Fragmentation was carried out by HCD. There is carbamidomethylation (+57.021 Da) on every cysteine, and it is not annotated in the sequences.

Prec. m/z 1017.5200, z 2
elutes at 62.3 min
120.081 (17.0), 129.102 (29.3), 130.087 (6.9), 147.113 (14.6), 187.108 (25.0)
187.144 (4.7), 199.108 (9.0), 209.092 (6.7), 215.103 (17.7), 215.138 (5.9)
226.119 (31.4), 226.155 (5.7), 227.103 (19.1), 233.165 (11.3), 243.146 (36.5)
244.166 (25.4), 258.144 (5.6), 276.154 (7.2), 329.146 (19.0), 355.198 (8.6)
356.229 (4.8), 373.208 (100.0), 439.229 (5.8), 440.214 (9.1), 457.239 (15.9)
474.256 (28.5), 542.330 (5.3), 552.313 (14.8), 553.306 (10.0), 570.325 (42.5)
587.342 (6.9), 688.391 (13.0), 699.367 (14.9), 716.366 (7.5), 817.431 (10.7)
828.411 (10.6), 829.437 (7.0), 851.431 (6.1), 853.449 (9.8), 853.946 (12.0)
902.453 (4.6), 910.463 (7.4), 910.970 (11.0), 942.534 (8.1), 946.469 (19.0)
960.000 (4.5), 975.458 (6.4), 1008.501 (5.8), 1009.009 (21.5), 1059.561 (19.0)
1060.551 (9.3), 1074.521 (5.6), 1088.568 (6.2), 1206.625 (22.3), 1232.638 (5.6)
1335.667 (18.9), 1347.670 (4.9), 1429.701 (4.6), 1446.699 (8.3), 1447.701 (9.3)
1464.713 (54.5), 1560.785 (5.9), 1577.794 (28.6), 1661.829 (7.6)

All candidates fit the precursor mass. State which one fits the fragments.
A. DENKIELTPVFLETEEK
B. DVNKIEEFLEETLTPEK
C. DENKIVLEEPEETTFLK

(B)

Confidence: high, 99%
Peak labels: imm(F) at 120.08; y(1)-H2O at 129.10; y(1)-NH3 at 130.09; y(1) at 147.11; a(2) at 187.11; internal TL-CO at 187.14; internal TP at 199.11; internal PE-H2O at 209.09; b(2) at 215.10; internal TL at 215.14; internal PE at 227.10; internal NK at 243.15; y(2)-H2O at 258.14; y(2) at 276.15; b(3) at 329.15; y(3)-H2O at 355.20; internal NKI at 356.23; y(3) at 373.21; b(4)-H2O at 439.23; b(4)-NH3 at 440.21; b(4) at 457.24; y(4) at 474.26; a(5) at 542.33; b(5)-H2O at 552.31; b(5) at 570.33; y(5) at 587.34; y(6) at 688.39; b(6) at 699.37; y(7) at 817.43; b(7) at 828.41; y(14)++ at 853.45; y(14)++ isotope at 853.95; y(15)++ at 910.46; y(15)++ isotope at 910.97; y(8) at 946.47; y(16)++ at 960.00; p-NH3++ at 1009.01; y(9) at 1059.56; b(9) at 1088.57; y(10) at 1206.63; y(11) at 1335.67; y(12)-H2O at 1446.70; b(12) at 1447.70; y(12) at 1464.71; b(13) at 1560.79; y(13) at 1577.79; b(14) at 1661.83